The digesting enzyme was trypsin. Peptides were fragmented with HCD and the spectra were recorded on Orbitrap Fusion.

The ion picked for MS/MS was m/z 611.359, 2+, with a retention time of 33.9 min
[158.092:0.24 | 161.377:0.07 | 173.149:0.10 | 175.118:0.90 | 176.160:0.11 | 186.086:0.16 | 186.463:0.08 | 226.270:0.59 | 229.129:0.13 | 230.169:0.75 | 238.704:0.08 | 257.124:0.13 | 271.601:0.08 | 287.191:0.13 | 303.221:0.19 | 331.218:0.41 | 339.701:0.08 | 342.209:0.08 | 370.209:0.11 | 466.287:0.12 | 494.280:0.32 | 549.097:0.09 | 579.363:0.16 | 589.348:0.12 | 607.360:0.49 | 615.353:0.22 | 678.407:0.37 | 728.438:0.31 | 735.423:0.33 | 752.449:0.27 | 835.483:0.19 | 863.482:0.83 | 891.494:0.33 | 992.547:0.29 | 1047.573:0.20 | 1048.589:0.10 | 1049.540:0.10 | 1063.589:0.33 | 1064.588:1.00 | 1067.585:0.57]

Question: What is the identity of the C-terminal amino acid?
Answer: Residue: arginine (R).

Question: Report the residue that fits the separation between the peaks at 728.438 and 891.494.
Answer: The distance between the peaks is 163.056, which fits the residue mass of tyrosine (Y), 163.063.

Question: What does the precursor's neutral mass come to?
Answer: M = (m/z − 1.00728) × 2 = 1220.703 Da.

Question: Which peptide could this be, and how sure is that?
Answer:
  (tmt)-TYLAGQIAR [confident]

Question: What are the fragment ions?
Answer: 175.118 [y1], 863.482 [b6], 230.169 [cleaved tag], 607.360 [b3], 331.218 [b1], 678.407 [b4], 891.494 [y8], 735.423 [b5], 494.280 [b2], 728.438 [y7], 158.092 [y1-NH3], 615.353 [y6], 303.221 [a1], 835.483 [a6], 579.363 [a3], 186.086 [int GQ], 257.124 [int AGQ], 229.129 [y2-NH3], 466.287 [a2], 589.348 [b3-H2O], 370.209 [int LAGQ], 342.209 [y3-NH3]

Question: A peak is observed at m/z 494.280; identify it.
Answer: The peak at m/z 494.280 is assigned to b2, which represents the first 2 residues (TY), charge 1+.

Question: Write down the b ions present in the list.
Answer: b1, b2, b3, b4, b5 and b6.